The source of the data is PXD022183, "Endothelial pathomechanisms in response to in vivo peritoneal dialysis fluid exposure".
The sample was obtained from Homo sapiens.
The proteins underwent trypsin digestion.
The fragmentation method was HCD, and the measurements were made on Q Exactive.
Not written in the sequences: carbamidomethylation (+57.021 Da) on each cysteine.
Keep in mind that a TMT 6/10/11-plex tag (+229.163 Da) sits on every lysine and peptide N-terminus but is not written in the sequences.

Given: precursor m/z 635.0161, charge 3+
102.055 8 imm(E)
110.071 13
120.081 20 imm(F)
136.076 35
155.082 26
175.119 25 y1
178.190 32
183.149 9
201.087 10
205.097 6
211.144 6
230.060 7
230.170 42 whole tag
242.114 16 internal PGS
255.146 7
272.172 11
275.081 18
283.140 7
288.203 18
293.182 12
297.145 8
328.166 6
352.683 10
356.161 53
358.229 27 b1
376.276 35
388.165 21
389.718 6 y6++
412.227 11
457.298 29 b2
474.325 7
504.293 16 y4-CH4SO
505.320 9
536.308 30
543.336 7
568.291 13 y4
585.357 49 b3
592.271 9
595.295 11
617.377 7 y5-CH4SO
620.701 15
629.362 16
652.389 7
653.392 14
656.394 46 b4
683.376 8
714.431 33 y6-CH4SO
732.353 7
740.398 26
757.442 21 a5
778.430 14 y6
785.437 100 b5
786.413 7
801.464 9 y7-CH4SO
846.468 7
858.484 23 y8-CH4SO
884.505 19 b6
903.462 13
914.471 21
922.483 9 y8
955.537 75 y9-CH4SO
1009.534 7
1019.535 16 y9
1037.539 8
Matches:
#1 QVQAEVPGSPIFVM[+15.9949]R - confident, 99%
Mods: oxidation on M14; Elemental formula: C82[13C]4H140N21[15N]O24S; Calculated monoisotopic mass: 1902.0236 Da; Mass error: +1.5 ppm; Intensity explained: 51%; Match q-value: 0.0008; Species: Homo sapiens; Observed mass: 1902.026 Da; Order not fixed by the main ion series: G8-S9, P10-I11, F12-M14
Looks chimeric with: DYSHYYTTIQDLR, charge 3, m/z 635.32; its peaks: 288.203: y2 | 595.295: b3 | 732.353: b4 | 846.468: y7 | 1009.534: y8